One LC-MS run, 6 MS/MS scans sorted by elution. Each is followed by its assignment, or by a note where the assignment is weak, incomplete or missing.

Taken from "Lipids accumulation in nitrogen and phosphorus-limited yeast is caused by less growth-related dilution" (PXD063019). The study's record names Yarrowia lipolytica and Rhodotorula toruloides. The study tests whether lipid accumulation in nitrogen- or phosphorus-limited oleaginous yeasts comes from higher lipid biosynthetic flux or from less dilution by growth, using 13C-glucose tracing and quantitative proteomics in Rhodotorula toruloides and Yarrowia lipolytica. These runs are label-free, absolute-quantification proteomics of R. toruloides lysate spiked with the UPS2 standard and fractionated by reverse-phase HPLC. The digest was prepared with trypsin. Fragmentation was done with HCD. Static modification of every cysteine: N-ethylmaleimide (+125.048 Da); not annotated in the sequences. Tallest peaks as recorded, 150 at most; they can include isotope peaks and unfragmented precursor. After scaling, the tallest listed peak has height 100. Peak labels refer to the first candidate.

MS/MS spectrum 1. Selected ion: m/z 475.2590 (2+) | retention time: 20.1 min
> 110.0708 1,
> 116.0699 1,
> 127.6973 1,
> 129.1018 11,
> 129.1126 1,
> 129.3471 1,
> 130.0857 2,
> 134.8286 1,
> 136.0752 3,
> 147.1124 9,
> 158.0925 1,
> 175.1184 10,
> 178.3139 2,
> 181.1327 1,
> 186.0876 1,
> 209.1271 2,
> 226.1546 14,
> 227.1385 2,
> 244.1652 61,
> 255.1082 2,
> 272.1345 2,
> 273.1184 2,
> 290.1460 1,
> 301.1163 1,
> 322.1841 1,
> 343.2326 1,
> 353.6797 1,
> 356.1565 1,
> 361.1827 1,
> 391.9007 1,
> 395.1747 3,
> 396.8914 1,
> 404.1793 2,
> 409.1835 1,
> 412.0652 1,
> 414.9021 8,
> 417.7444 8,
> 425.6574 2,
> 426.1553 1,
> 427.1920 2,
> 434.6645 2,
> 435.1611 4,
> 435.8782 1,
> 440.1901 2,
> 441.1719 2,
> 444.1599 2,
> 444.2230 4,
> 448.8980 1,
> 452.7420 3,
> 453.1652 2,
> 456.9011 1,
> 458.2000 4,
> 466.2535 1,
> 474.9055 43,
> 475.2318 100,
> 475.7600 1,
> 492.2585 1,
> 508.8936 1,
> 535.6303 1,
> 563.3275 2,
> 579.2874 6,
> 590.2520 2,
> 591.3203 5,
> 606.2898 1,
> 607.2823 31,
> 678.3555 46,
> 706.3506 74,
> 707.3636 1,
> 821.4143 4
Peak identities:
m/z 147.11: y1 +K
m/z 244.17: y2 +P
m/z 343.23: y3 +V
m/z 417.74: y7^2+
m/z 272.13: b2 +DR
m/z 444.22: b4 +TA
m/z 607.28: b5 +Y
m/z 706.35: b6 +V
m/z 353.68: b6^2+
m/z 129.10: y1-H2O
m/z 130.09: y1-NH3
m/z 226.15: y2-H2O
m/z 227.14: y2-NH3
m/z 255.11: b2-NH3
m/z 356.16: b3-NH3
m/z 427.19: b4-NH3
m/z 590.25: b5-NH3
m/z 579.29: a5
m/z 678.36: a6
m/z 466.25: precursor-H2O^2+
m/z 492.26: internal-RTAY
m/z 129.11: imm(R)
m/z 136.08: imm(Y)
Candidate peptides:
* DRTAYVPK, probability 90%

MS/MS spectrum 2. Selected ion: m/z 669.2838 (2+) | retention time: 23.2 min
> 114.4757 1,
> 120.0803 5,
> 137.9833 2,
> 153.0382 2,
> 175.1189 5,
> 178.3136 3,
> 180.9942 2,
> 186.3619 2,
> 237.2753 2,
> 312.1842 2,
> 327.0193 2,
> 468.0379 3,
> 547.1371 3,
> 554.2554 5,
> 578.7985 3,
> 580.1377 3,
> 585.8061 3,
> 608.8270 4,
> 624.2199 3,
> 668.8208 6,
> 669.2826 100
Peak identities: none made
Candidate peptides: unidentified

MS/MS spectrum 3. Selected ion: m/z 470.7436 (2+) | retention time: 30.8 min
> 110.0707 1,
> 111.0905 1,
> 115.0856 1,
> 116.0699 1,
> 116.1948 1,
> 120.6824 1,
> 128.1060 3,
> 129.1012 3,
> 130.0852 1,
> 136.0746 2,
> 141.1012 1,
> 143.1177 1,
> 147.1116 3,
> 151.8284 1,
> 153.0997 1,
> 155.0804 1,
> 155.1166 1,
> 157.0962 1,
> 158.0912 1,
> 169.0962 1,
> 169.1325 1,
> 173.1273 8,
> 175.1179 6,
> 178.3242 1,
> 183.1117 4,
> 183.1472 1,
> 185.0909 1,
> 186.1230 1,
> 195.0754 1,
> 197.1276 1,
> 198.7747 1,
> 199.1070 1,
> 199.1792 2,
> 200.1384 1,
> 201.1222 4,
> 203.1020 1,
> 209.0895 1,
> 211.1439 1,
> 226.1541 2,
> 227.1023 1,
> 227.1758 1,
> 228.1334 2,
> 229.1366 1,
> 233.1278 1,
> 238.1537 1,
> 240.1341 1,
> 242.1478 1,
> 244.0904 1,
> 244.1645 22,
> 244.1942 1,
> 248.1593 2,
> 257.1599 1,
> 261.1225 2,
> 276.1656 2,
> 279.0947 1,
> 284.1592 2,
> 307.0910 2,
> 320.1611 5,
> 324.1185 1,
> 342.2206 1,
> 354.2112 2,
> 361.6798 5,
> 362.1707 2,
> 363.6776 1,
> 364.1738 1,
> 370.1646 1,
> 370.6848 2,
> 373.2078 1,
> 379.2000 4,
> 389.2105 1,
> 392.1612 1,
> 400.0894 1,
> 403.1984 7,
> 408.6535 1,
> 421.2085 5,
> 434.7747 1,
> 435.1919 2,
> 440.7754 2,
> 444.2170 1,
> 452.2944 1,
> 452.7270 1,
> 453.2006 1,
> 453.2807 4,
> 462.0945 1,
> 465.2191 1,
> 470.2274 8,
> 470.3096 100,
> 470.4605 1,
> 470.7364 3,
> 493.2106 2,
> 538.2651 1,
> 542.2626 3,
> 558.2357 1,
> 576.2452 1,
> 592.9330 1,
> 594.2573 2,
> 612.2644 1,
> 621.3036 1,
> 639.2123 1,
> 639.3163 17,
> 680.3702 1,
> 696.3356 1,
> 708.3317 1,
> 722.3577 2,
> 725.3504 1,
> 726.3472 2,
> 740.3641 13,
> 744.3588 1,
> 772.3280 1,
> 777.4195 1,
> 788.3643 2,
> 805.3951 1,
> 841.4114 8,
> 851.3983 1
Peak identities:
m/z 147.11: y1 +K
m/z 248.16: y2 +T
m/z 379.20: y3 +M
m/z 542.26: y4 +Y
m/z 639.32: y5 +P
m/z 320.16: y5^2+
m/z 740.36: y6 +T
m/z 370.68: y6^2+
m/z 841.41: y7 +T
m/z 421.21: y7^2+
m/z 201.12: b2 +VT
m/z 129.10: y1-H2O
m/z 130.09: y1-NH3
m/z 362.17: y3-NH3
m/z 621.30: y5-H2O
m/z 722.36: y6-H2O
m/z 361.68: y6-H2O^2+
m/z 183.11: b2-H2O
m/z 284.16: b3-H2O
m/z 173.13: a2
m/z 185.09: internal-TT-H2O
m/z 199.11: internal-TP
m/z 203.10: internal-TT
m/z 233.13: internal-PY-CO
m/z 261.12: internal-PY
m/z 392.16: internal-PYM
m/z 493.21: internal-TPYM
m/z 136.07: imm(Y)
Candidate peptides:
* VTTPYMTK, probability 99%

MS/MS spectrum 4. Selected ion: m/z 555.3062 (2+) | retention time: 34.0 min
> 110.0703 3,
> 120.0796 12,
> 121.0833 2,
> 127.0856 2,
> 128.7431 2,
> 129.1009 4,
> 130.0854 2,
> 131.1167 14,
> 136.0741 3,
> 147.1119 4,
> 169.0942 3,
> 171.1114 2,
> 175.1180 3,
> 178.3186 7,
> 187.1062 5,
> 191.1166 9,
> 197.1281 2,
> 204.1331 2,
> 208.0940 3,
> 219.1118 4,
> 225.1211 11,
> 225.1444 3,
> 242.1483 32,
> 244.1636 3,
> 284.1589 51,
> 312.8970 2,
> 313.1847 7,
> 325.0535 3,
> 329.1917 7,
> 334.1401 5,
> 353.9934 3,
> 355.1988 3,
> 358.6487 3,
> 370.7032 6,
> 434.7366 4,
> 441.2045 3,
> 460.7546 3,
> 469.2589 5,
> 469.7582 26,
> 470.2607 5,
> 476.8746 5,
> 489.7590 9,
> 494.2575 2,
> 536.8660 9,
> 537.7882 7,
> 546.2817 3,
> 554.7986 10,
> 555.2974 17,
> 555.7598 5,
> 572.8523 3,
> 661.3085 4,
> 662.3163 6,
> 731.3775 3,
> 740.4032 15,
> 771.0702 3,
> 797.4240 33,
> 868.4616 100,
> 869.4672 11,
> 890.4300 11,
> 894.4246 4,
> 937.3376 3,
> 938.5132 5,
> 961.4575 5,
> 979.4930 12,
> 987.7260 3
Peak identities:
m/z 175.12: y1 +R
m/z 329.19: y3 +GP
m/z 740.40: y7
m/z 370.70: y7^2+
m/z 797.42: y8 +G
m/z 868.46: y9 +A
m/z 434.74: y9^2+
m/z 242.15: b2 +LQ
m/z 313.18: b3 +A
m/z 979.49: y10-NH3
m/z 489.76: y10-H2O^2+
m/z 225.12: b2-NH3
m/z 171.11: internal-LG
m/z 355.20: internal-SLGP
m/z 869.47: y9 M+1
Candidate peptides:
* LQAGPNSLGPR, probability 80%

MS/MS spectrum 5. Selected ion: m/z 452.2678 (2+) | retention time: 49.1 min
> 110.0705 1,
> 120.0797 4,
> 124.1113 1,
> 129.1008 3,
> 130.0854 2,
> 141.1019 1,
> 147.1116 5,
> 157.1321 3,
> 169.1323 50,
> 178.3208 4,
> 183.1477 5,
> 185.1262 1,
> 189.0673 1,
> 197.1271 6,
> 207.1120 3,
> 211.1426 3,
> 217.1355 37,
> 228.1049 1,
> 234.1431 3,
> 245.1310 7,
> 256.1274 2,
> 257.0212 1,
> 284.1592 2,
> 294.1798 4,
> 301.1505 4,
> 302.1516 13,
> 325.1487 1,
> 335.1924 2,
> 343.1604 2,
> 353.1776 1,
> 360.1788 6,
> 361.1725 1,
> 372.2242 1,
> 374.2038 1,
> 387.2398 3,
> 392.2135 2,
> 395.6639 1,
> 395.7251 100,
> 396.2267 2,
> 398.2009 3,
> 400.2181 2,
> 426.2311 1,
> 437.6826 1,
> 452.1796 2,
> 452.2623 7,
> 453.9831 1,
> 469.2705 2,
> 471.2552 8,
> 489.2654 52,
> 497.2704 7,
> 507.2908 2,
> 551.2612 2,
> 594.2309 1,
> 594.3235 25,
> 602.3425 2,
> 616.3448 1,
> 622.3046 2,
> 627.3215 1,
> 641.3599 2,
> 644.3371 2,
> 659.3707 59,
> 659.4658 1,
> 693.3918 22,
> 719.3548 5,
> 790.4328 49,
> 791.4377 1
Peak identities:
m/z 147.11: y1 +K
m/z 294.18: y2 +F
m/z 507.29: y4 +NV
m/z 594.32: y5 +S
m/z 693.39: y6 +V
m/z 790.43: y7 +P
m/z 395.73: y7^2+
m/z 211.14: b2 +IP
m/z 129.10: y1-H2O
m/z 130.09: y1-NH3
m/z 183.15: a2
m/z 169.13: internal-PV-CO
m/z 197.13: internal-PV
m/z 284.16: internal-PVS
m/z 301.15: internal-VSN
m/z 398.20: internal-PVSN
m/z 400.22: internal-VSNV
m/z 497.27: internal-PVSNV
m/z 644.34: internal-PVSNVF
m/z 120.08: imm(F)
m/z 396.23: y7^2+ M+1
m/z 791.44: y7 M+1
Candidate peptides:
* IPVSNVFK, probability 95%

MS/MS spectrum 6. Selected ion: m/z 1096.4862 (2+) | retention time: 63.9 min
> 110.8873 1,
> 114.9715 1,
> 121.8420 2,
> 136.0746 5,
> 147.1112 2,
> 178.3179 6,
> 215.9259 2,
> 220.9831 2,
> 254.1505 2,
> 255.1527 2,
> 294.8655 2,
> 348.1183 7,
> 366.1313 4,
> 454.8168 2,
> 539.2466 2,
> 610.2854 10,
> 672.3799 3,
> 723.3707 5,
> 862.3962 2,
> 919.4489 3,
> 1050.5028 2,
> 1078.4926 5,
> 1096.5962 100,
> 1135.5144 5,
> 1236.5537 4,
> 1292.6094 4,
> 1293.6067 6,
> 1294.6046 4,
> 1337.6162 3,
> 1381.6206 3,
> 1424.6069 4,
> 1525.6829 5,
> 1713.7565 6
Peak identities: none made
Candidate peptides: unknown